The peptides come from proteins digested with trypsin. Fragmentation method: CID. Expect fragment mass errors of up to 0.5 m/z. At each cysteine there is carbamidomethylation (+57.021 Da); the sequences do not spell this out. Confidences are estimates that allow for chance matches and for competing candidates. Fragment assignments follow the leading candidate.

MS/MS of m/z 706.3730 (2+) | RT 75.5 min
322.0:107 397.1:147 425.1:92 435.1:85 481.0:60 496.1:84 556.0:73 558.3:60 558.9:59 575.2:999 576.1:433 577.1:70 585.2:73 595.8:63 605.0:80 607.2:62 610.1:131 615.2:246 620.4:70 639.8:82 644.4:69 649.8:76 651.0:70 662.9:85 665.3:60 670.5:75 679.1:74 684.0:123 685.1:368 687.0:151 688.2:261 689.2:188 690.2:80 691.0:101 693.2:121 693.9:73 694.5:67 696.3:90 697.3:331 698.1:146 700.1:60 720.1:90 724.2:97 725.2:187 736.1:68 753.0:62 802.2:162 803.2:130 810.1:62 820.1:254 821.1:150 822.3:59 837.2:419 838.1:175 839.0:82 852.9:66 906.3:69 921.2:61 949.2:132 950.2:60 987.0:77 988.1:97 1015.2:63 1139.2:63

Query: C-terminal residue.
R, arginine.

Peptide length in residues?
12 residues long.

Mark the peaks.
322.0: y2; 575.2: y5; 688.2: y6; 802.2: y7; 949.2: y8; 649.8: y11^2; 610.1: b5; 724.2: b6; 837.2: b7; 820.1: b7-NH3; 435.1: a4; 906.3: a8; 697.3: parent-H2O^2; 576.1: y5 iso1; 821.1: b7-NH3 iso1; 838.1: b7 iso1; 950.2: y8 iso1

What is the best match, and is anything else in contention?
LADYFNIPGVFR, confident